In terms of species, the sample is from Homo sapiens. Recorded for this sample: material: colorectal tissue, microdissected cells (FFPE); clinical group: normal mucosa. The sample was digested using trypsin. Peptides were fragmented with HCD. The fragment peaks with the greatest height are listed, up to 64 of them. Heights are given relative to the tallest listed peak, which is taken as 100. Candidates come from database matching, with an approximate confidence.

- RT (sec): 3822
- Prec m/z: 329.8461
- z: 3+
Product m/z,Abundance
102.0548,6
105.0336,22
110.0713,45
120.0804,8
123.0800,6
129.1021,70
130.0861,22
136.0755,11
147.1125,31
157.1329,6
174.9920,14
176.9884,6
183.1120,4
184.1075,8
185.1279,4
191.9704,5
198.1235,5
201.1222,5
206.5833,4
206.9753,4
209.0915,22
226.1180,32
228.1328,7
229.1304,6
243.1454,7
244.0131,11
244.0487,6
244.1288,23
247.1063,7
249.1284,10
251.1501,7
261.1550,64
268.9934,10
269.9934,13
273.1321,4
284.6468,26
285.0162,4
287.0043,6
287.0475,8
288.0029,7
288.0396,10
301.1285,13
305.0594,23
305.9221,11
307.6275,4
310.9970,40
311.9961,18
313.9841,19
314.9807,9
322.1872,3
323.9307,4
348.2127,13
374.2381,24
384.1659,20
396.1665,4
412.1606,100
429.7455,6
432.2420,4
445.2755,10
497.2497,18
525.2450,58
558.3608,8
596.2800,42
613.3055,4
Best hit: EYHLAINK
Probability correct: 99%
Formula: C45H70N12O13
Matched intensity: 57%
Protein: Galactose mutarotase (GALM, Q96C23)
Taxon: Homo sapiens
Observed mass: 986.516 Da
Residues whose order the peaks leave open: none
Peaks accounted for:
412.1606  b3-H2O
129.1021  y1-H2O
261.1550  y2
525.2450  b4-H2O
110.0713  imm. H
596.2800  b5-H2O
147.1125  y1
374.2381  y3
244.1288  y2-NH3
130.0861  y1-NH3
348.2127  y6^2
301.1285  YH internal
136.0755  imm. Y
445.2755  y4
558.3608  y5
228.1328  IN internal
243.1454  y2-H2O
251.1501  HL internal
429.7455  y7^2
157.1329  LA-CO internal
102.0548  a1
185.1279  LA internal
273.1321  YH-CO internal
206.5833  b3-H2O^2
322.1872  HLA internal